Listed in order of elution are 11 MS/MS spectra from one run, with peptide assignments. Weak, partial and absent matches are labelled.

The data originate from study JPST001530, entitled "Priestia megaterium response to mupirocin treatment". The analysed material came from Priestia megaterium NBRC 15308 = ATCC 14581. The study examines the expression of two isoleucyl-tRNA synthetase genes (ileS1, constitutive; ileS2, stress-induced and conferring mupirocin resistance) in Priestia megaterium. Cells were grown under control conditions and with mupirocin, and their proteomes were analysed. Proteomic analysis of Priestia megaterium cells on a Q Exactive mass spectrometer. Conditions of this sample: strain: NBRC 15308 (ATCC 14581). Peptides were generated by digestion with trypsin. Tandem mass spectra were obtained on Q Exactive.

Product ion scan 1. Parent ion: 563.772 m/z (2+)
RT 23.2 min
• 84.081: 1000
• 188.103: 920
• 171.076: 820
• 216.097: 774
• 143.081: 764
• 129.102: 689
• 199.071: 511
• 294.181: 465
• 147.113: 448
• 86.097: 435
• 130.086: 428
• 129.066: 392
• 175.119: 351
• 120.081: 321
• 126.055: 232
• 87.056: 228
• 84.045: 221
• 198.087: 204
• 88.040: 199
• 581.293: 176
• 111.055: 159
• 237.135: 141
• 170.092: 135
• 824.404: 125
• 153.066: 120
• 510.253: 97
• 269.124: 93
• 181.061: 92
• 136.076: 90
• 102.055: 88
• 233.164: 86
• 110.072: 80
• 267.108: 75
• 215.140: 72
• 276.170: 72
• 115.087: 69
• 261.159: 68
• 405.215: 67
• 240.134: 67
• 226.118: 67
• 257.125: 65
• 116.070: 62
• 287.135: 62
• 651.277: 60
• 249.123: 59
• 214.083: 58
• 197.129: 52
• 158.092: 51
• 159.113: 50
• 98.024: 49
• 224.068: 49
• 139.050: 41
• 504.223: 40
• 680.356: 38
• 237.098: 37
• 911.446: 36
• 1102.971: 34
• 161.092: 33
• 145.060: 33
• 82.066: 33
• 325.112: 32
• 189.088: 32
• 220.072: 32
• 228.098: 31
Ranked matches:
1) NTSGSVASEFK (confidence 99%)
Bonds covered: 6 of 10 | Measured neutral mass: 1125.529 Da
What each peak is: 84.08 imm K-NH3 | 188.10 a2 | 216.10 b2 | 129.10 y1-H2O | 199.07 b2-NH3 | 294.18 y2 | 147.11 y1 | 130.09 y1-NH3 | 120.08 imm F | 87.06 a1 | 84.05 imm E-H2O | 198.09 b2-H2O | 581.29 y5 | 510.25 y4 | 102.06 imm E | 276.17 y2-H2O | 405.22 y3-H2O | 680.36 y6 | 911.45 y9

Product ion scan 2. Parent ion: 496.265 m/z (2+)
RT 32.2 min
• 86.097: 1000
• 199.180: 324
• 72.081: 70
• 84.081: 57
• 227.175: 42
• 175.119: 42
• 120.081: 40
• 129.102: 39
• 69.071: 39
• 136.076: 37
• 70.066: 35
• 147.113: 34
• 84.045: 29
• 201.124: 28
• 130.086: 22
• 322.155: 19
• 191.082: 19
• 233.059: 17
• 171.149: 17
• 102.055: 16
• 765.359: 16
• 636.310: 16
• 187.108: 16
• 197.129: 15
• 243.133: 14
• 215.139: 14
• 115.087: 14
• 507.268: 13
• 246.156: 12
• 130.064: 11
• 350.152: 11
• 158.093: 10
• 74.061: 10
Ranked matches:
1) IIEENFAR (confidence 99%)
Bonds covered: 5 of 7 | Measured neutral mass: 990.515 Da
What each peak is: 86.10 imm L/I | 199.18 a2 | 227.18 b2 | 175.12 y1 | 120.08 imm F | 84.05 imm E-H2O | 102.06 imm E | 765.36 y6 | 636.31 y5 | 243.13 internal IE | 215.14 internal IE-CO | 507.27 y4 | 246.16 y2 | 158.09 y1-NH3

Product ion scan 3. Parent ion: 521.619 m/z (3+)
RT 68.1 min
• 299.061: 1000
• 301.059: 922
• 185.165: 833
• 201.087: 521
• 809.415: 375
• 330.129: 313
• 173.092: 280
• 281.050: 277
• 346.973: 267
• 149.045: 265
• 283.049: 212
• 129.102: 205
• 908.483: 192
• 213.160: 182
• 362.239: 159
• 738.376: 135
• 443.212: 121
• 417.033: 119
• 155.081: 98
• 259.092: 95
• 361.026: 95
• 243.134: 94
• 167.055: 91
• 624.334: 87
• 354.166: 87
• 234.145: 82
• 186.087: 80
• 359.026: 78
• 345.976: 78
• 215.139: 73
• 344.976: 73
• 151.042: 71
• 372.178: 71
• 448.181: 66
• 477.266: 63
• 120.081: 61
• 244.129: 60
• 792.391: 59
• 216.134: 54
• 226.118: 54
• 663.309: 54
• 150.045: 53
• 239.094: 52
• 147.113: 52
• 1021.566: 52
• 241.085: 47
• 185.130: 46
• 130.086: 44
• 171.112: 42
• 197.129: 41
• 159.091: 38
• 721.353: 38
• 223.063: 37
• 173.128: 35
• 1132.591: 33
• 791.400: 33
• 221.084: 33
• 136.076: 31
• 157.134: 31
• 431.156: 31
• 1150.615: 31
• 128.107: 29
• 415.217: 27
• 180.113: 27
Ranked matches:
1) VIAEELVANFDKSK (confidence 99%)
Bonds covered: 11 of 13 | Measured neutral mass: 1561.835 Da
What each peak is: 185.17 a2 | 809.42 y7 | 330.13 internal AEE | 129.10 y1-H2O | 908.48 y8 | 213.16 b2 | 362.24 y3 | 738.38 y6 | 443.21 internal IAEE | 624.33 y5 | 354.17 internal EEL-H2O | 234.15 y2 | 372.18 internal EEL | 448.18 internal ANFD | 477.27 y4 | 120.08 imm F | 792.39 y7-NH3 | 216.13 y2-H2O | 147.11 y1 | 1021.57 y9 | 130.09 y1-NH3 | 721.35 y6-NH3 | 1132.59 y10-H2O | 791.40 y7-H2O | 1150.62 y10

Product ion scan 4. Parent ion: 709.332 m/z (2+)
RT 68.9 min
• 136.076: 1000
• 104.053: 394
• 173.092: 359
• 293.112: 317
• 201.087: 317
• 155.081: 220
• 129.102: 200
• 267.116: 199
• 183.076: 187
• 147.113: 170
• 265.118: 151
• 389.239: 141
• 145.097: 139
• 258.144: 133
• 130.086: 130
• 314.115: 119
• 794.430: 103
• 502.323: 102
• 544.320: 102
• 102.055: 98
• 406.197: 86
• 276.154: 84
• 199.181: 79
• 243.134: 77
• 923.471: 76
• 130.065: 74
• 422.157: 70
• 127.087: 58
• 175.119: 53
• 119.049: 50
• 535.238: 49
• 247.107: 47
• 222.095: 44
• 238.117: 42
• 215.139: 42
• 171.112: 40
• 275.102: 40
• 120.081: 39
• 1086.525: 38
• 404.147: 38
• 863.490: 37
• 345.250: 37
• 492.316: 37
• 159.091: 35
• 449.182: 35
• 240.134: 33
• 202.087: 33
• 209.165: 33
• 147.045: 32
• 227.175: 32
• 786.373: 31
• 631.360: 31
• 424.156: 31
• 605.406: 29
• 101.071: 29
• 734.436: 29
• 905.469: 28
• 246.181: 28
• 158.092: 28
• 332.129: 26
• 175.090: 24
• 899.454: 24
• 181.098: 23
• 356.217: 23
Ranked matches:
1) EAMYEYEILEK (confidence 99%)
Bonds covered: 9 of 10 | Measured neutral mass: 1416.649 Da
What each peak is: 136.08 imm Y | 104.05 imm M | 173.09 a2 | 293.11 internal YE | 201.09 b2 | 129.10 y1-H2O | 183.08 b2-H2O | 147.11 y1 | 265.12 internal YE-CO | 389.24 y3 | 258.14 y2-H2O | 130.09 y1-NH3 | 314.12 b3-H2O | 794.43 y6 | 502.32 y4 | 102.06 a1 | 406.20 internal YEI | 276.15 y2 | 199.18 internal IL-CO | 243.13 internal EI | 923.47 y7 | 422.16 internal EYE | 535.24 internal EYEI | 215.14 internal EI-CO | 275.10 internal YE-H2O | 1086.53 y8 | 404.15 internal EYE-H2O | 227.18 internal IL | 631.36 y5 | 424.16 internal MYE | 905.47 y7-H2O | 332.13 b3 | 356.22 internal EIL

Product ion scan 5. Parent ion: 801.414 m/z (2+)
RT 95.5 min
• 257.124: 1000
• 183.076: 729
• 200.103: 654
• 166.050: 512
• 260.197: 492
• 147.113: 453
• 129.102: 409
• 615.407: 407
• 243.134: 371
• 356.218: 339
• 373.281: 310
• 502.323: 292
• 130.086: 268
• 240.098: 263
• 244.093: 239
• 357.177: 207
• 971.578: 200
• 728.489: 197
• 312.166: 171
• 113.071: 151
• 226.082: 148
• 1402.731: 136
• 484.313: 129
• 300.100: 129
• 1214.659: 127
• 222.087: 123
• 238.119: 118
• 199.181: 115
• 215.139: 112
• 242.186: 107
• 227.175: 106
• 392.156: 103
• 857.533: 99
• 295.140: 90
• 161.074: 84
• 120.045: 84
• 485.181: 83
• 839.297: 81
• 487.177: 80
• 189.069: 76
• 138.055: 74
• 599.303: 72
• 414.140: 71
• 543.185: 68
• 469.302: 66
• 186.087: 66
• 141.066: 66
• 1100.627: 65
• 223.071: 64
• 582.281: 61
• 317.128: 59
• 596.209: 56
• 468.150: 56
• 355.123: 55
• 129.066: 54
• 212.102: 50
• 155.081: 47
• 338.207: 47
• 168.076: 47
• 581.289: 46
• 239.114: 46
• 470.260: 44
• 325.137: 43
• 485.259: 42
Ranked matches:
1) AQGMNENEILEILK (confidence 99%)
Bonds covered: 12 of 13 | Measured neutral mass: 1600.813 Da
What each peak is: 257.12 b3 | 183.08 b2-NH3 | 200.10 b2 | 260.20 y2 | 147.11 y1 | 129.10 y1-H2O | 615.41 y5 | 243.13 internal EI | 356.22 internal EIL | 373.28 y3 | 502.32 y4 | 130.09 y1-NH3 | 240.10 b3-NH3 | 244.09 internal NE | 357.18 internal NEI | 971.58 y8 | 728.49 y6 | 226.08 internal NE-H2O | 1402.73 y12 | 484.31 y4-H2O | 1214.66 y10 | 199.18 internal IL-CO | 215.14 internal EI-CO | 242.19 y2-H2O | 227.18 internal IL | 857.53 y7 | 161.07 internal GM-CO | 485.18 b5-NH3 | 487.18 internal NENE | 189.07 internal GM | 469.30 internal ILEI | 186.09 internal QG | 1100.63 y9 | 317.13 internal QGM | 338.21 internal EIL-H2O | 239.11 b3-H2O | 470.26 internal NEIL | 485.26 internal EILE

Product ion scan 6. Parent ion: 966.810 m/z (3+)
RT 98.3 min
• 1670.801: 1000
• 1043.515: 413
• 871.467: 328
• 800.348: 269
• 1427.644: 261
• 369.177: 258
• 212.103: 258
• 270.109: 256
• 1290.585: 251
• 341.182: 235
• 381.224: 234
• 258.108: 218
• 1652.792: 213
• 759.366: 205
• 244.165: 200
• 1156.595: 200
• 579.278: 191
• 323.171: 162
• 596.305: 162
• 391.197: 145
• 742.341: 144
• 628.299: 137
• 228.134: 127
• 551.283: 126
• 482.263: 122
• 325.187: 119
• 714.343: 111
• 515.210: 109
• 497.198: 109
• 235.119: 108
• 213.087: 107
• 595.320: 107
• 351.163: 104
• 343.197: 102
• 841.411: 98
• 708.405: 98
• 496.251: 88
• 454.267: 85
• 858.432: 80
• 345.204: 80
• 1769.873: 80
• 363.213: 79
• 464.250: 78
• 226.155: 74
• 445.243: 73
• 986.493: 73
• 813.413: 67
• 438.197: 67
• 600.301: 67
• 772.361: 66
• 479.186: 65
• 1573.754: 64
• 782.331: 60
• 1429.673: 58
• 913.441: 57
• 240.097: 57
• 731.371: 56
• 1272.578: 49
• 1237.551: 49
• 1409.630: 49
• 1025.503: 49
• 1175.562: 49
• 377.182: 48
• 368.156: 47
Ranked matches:
1) EAGLPDGVLNYVPGSGSEIGDYLVDHPK (confidence 99%)
Bonds covered: 13 of 27 | Measured neutral mass: 2897.408 Da
What each peak is: 1670.80 y16 | 1043.52 y9 | 871.47 y7 | 369.18 internal PDGV | 270.11 internal PDG | 341.18 internal VPGS | 381.22 y3 | 258.11 b3 | 1652.79 y16-H2O | 244.17 y2 | 1156.60 y10 | 596.31 internal PDGVLN | 391.20 internal LNY | 482.26 internal PDGVL | 515.21 internal PGSGSE | 595.32 y5 | 708.41 y6 | 496.25 y4 | 1769.87 y17 | 363.21 y3-H2O | 226.16 y2-H2O | 986.49 y8 | 1573.75 y15 | 240.10 b3-H2O | 1025.50 y9-H2O | 377.18 internal NYV

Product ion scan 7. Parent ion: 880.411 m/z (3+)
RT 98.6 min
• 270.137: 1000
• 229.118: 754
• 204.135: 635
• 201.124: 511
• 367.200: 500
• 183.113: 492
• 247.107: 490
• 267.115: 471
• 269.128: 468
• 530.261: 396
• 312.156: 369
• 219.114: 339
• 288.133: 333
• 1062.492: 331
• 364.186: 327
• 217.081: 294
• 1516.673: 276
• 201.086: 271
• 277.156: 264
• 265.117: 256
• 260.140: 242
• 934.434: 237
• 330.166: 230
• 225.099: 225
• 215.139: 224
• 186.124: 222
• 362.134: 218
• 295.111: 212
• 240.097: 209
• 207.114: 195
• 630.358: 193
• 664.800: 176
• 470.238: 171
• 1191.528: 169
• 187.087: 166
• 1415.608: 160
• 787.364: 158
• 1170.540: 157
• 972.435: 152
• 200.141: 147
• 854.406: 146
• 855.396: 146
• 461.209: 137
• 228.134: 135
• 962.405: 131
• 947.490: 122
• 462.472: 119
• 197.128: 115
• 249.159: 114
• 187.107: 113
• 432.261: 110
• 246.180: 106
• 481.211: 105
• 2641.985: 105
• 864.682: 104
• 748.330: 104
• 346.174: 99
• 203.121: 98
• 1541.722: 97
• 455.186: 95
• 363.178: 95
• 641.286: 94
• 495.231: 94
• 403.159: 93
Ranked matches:
1) LDTWSIYMLTSHEQFEQYYGK (confidence 99%)
Bonds covered: 11 of 20 | Measured neutral mass: 2638.211 Da
What each peak is: 229.12 b2 | 204.14 y2 | 201.12 a2 | 367.20 y3 | 530.26 y4 | 312.16 b3-H2O | 1062.49 y8 | 364.19 internal SIY | 1516.67 y12 | 934.43 y7 | 330.17 b3 | 186.12 y2-H2O | 664.80 y10^2 | 1191.53 y9 | 787.36 y6 | 187.11 y2-NH3 | 346.17 internal SIY-H2O | 455.19 internal TSHE | 495.23 internal SIYM | 403.16 internal DTW

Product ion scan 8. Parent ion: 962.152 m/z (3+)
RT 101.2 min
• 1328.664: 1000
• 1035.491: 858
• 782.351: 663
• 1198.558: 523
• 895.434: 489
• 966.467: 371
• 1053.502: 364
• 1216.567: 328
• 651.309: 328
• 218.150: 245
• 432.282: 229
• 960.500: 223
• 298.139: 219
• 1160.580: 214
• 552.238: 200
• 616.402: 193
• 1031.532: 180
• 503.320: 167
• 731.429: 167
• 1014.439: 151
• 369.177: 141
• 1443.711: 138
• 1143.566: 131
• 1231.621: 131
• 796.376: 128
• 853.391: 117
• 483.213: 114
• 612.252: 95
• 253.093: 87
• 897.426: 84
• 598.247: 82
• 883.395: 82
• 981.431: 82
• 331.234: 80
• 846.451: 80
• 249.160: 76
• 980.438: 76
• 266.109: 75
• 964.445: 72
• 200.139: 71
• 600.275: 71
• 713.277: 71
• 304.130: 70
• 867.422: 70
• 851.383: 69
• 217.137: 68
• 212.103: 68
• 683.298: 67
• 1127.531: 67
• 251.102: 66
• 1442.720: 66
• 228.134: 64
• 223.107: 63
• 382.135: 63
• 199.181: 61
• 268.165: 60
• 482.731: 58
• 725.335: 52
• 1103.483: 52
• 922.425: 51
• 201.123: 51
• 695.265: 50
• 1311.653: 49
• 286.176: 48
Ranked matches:
1) GIEHDVMIASYILNPAEANDDLATIAK (confidence 99%)
Bonds covered: 19 of 26 | Measured neutral mass: 2883.434 Da
What each peak is: 1328.66 y13 | 1035.49 b10-H2O | 782.35 b7 | 1198.56 b11-H2O | 895.43 b8 | 966.47 b9 | 1053.50 b10 | 1216.57 b11 | 651.31 b6 | 218.15 y2 | 432.28 y4 | 960.50 y9 | 298.14 internal PAE | 1160.58 y11 | 552.24 b5 | 616.40 y6 | 1031.53 y10 | 503.32 y5 | 731.43 y7 | 369.18 internal PAEA | 1231.62 y12 | 253.09 internal HD | 598.25 internal PAEAND | 331.23 y3 | 846.45 y8 | 200.14 y2-H2O | 212.10 internal NP | 251.10 internal SY | 1442.72 prec^2 | 228.13 internal LN | 223.11 internal SY-CO | 382.14 internal EHD | 268.17 internal LAT-H2O | 201.12 y2-NH3 | 286.18 internal LAT

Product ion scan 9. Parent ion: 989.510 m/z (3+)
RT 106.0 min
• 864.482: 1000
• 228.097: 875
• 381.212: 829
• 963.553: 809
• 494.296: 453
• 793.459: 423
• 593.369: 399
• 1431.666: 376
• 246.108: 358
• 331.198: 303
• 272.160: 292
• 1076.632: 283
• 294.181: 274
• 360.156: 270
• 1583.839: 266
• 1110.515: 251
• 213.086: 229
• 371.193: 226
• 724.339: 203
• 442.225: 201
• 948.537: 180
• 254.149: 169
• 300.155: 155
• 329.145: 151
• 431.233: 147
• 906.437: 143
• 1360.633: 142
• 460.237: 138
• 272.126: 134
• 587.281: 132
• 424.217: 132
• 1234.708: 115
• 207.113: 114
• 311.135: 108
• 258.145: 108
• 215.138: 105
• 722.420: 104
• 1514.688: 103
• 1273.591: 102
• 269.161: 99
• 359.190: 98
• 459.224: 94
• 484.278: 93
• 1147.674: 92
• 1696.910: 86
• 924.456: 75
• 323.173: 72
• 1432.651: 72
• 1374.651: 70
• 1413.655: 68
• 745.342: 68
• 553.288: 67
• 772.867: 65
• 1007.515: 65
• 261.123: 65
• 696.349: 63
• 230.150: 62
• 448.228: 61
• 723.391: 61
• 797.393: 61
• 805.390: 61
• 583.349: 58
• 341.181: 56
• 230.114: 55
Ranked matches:
1) TSGITPDFVAGHSLGEYSALVAAEVLSFK (confidence 99%)
Bonds covered: 16 of 28 | Measured neutral mass: 2965.508 Da
What each peak is: 864.48 y8 | 228.10 b3-H2O | 381.21 y3 | 963.55 y9 | 494.30 y4 | 793.46 y7 | 593.37 y5 | 246.11 b3 | 331.20 a4 | 272.16 internal GIT | 1076.63 y10 | 294.18 y2 | 360.16 internal PDF | 1583.84 y15 | 213.09 internal PD | 371.19 internal VAAE | 442.23 b5-H2O | 254.15 internal GIT-H2O | 300.16 internal LGE | 460.24 b5 | 272.13 internal AAE | 587.28 internal PDFVAG | 1234.71 y12 | 258.15 internal SGI | 215.14 internal IT | 722.42 y6 | 359.19 b4 | 459.22 internal PDFV | 1147.67 y11 | 1696.91 y16 | 341.18 b4-H2O

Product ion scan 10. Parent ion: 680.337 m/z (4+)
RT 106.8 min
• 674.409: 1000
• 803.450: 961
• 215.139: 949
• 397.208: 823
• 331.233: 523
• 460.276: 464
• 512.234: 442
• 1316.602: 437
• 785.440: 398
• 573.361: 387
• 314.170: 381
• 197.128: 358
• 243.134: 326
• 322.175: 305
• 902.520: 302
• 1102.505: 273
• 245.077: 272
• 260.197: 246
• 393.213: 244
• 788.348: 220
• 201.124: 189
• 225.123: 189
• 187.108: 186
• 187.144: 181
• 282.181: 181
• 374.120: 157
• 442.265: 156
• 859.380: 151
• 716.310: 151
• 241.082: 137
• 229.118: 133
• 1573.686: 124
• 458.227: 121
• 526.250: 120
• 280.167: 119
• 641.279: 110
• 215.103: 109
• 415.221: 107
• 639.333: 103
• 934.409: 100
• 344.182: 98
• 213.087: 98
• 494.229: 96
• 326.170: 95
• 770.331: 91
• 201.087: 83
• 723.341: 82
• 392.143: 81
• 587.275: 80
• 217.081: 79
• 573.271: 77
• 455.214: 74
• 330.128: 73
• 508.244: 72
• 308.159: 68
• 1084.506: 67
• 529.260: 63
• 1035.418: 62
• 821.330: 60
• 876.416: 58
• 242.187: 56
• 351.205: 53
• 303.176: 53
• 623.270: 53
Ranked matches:
1) ELPALDDEFAKDVDEEVETLEALK (confidence 90%)
Bonds covered: 9 of 23 | Measured neutral mass: 2717.319 Da
What each peak is: 674.41 y6 | 803.45 y7 | 215.14 a2 | 397.21 internal PALD | 331.23 y3 | 460.28 y4 | 512.23 internal PALDD | 785.44 y7-H2O | 573.36 y5 | 314.17 internal LEA | 243.13 b2 | 322.18 b3-H2O | 902.52 y8 | 245.08 internal DE | 260.20 y2 | 393.21 b4-H2O | 201.12 internal LD-CO | 225.12 b2-H2O | 187.11 internal DV-CO | 282.18 internal LPA | 374.12 internal DEE | 442.27 y4-H2O | 229.12 internal LD | 458.23 internal KDVD | 641.28 internal PALDDE | 215.10 internal DV | 415.22 internal TLEA | 639.33 b6 | 344.18 internal ETL | 326.17 internal ETL-H2O | 201.09 internal EA | 392.14 internal DEF | 217.08 internal DE-CO | 330.13 internal DVD | 242.19 y2-H2O

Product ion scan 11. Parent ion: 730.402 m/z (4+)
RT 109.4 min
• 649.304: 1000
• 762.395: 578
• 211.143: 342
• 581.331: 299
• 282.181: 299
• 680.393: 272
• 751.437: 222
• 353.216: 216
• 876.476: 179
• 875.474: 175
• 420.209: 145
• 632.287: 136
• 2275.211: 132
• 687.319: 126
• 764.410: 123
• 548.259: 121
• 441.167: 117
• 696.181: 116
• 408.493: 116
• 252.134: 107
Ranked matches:
1) VAPIAAVEVVNPLMPATVEAALLTQMNR (confidence 60%)
Measured neutral mass: 2917.579 Da
What each peak is: 649.30 y5 | 762.40 y6 | 211.14 internal PI | 581.33 internal PIAAVE | 282.18 internal API | 751.44 b8 | 353.22 internal APIA | 876.48 y7 13C | 875.47 y7 | 420.21 y3 | 632.29 y5-NH3 | 548.26 y4